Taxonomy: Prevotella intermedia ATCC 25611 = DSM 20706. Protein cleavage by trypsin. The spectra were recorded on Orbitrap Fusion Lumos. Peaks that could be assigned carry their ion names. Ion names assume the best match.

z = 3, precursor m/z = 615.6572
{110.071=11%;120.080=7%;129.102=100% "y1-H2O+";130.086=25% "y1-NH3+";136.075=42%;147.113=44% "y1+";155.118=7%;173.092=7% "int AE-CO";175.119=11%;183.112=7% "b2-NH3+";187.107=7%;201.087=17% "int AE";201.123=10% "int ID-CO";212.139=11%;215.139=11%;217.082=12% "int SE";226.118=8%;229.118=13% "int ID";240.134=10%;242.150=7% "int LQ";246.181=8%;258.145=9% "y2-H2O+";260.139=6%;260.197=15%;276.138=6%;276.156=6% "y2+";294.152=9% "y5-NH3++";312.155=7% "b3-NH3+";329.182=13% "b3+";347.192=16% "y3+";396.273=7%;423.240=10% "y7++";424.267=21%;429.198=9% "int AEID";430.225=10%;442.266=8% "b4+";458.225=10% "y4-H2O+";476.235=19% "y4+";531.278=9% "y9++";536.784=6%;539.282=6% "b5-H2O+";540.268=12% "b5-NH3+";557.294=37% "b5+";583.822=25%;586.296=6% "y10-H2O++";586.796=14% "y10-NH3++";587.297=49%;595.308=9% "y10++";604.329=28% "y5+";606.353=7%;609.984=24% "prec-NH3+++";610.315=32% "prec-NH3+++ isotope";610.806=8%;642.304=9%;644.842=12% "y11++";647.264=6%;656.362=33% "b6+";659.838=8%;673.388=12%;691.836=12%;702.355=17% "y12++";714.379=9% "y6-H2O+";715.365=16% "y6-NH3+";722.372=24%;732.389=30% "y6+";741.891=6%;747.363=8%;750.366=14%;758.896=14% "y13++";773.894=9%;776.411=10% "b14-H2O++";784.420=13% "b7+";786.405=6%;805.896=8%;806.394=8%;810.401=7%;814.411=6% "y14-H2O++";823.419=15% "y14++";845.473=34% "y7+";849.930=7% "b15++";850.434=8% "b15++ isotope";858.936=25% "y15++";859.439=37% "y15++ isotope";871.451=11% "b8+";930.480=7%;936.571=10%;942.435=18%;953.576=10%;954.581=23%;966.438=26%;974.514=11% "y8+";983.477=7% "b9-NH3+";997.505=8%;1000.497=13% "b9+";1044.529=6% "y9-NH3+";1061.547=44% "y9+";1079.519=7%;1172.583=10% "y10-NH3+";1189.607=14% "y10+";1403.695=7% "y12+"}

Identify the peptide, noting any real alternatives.
KAEIDVQSELQKEAEK (confidence 0.99)

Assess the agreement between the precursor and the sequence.
Error -1.6 ppm vs. calculated m/z 615.6582.

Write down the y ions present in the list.
y1, y2, y3, y4, y5, y6, y7, y8, y9, y10, y11, y12, y13, y14 and y15.

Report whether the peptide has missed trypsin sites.
Missed cleavages: 2; C-terminal to K1 and K12.